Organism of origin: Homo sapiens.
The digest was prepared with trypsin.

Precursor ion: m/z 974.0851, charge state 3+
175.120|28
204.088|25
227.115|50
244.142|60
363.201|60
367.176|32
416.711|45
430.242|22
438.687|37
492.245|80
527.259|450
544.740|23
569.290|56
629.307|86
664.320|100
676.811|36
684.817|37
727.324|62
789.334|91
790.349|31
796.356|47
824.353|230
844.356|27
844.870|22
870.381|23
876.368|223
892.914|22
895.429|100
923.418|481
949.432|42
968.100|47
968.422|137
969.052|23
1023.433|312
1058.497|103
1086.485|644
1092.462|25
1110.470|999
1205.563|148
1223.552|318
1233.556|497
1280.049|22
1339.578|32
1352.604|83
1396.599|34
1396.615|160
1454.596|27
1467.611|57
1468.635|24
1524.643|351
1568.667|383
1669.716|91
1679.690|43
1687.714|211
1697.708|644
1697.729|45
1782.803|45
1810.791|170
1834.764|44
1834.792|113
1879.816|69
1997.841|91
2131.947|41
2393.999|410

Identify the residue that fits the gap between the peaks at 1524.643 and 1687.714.
Peak-to-peak difference 163.071; matches tyrosine (Y), residue mass 163.063.

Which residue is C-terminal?
Arginine, i.e. R.

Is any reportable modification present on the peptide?
Yes. To report: deamidation on N5, carbamidomethylation on C7 and carbamidomethylation on C19.

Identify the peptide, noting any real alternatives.
SRPAN(+0.98)HC(+57.02)VYFYGDEISFSC(+57.02)HETSR (0.98)

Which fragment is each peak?
175.120 = y1, 363.201 = y3, 492.245 = y4, 629.307 = y5, 789.334 = y6, 876.368 = y7, 438.687 = y7^2+, 1023.433 = y8, 1110.470 = y9, 1223.552 = y10, 1352.604 = y11, 676.811 = y11^2+, 1467.611 = y12, 1524.643 = y13, 1687.714 = y14, 844.356 = y14^2+, 1834.764 = y15, 1997.841 = y16, 2393.999 = y19, 244.142 = b2, 527.259 = b5, 664.320 = b6, 824.353 = b7, 923.418 = b8, 1086.485 = b9, 1233.556 = b10, 1396.615 = b11, 727.324 = b12^2+, 1568.667 = b13, 1697.708 = b14, 1810.791 = b15, 2131.947 = b18, 1092.462 = y9-18, 1669.716 = y14-18, 227.115 = b2-17, 1679.690 = b14-18, 1879.816 = b16-18, 796.356 = a7, 895.429 = a8, 1205.563 = a10, 1782.803 = a15, 968.422 = parent-17^3+

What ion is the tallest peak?
The annotation at m/z 1110.470 is y9, which stands for the last 9 residues (SFSCHETSR), charge 1+.

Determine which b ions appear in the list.
b2, b5, b6, b7, b8, b9, b10, b11, b12, b13, b14, b15 and b18.